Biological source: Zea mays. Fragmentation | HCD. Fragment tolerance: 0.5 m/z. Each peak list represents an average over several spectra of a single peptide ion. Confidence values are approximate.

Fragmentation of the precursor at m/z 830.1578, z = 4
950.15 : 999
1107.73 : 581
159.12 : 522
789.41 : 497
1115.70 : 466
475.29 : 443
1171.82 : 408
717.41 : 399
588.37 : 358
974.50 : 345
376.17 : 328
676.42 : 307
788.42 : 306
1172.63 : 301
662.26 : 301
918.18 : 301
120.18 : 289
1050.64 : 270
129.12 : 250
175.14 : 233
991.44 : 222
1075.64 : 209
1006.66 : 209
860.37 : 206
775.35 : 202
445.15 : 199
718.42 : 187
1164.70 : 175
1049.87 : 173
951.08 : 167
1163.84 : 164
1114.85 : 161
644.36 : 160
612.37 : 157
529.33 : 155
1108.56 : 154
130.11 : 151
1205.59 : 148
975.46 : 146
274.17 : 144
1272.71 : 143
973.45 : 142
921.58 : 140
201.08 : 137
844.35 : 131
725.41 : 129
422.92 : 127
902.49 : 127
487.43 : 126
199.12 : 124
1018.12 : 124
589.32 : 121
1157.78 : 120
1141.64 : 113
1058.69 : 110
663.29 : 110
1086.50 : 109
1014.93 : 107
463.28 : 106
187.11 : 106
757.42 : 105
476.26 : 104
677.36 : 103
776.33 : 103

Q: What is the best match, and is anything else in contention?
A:
* QAFDEAISELDSLGEESYKDSTLIM[Oxidation]QLLR	99%

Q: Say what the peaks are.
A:
120.18 → Imm-F
175.14 → y1
445.15 → b4-NH3
529.33 → y4
644.36 → b6-H2O
662.26 → b6
663.29 → b6 13C
676.42 → y5
677.36 → y5 13C
757.42 → b7-H2O
775.35 → b7
776.33 → b7 13C
789.41 → y6
844.35 → b8-H2O
902.49 → y7
921.58 → y15++
950.15 → y16++
973.45 → b9-H2O
991.44 → b9
1006.66 → y17++
1086.50 → b10-H2O
1107.73 → y19++
1114.85 → b20++
1205.59 → y10

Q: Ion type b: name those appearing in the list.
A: b6, b7, b9 and b20.

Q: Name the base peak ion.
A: The peak at m/z 950.15 is assigned to y16++, which represents the last 16 residues (GEESYKDSTLIMQLLR), charge 2+.